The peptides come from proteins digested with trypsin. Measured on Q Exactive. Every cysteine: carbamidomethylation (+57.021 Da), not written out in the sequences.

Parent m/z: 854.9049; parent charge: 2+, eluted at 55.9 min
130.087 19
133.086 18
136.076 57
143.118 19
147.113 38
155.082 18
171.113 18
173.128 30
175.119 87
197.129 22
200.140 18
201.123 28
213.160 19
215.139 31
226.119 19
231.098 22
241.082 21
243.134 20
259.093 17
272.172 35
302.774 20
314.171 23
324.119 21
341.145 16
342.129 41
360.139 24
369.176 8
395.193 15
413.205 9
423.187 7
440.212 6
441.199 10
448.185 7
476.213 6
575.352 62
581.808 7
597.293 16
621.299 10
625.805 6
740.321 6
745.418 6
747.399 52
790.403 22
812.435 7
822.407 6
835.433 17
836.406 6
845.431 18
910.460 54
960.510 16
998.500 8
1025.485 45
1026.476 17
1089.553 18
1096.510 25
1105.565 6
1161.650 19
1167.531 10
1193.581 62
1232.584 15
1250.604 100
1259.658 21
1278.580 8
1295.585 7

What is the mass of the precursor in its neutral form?
The calculation (m/z − 1.00728) × 2 returns 1707.795 Da.

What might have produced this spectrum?
EETVGPADYGN[Deamidated]SLLSR [secure]

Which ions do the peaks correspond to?
y1 (175.12), y5 (575.35), y7 (747.40), y8 (910.46), y9 (1025.49), y11 (1193.58), y11^2 (597.29), y12 (1250.60), y12^2 (625.81), b2 (259.09), b3 (360.14), y12-H2O (1232.58), b2-H2O (241.08), b3-H2O (342.13), b4-H2O (441.20), a2 (231.10), internal GP (155.08), internal TV-CO (173.13), internal TV (201.12), internal GPA (226.12), internal GPAD (341.15), Y immonium (136.08)

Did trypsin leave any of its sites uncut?
No missed sites.

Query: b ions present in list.
b2 and b3.

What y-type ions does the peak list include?
y1, y5, y7, y8, y9, y11 and y12.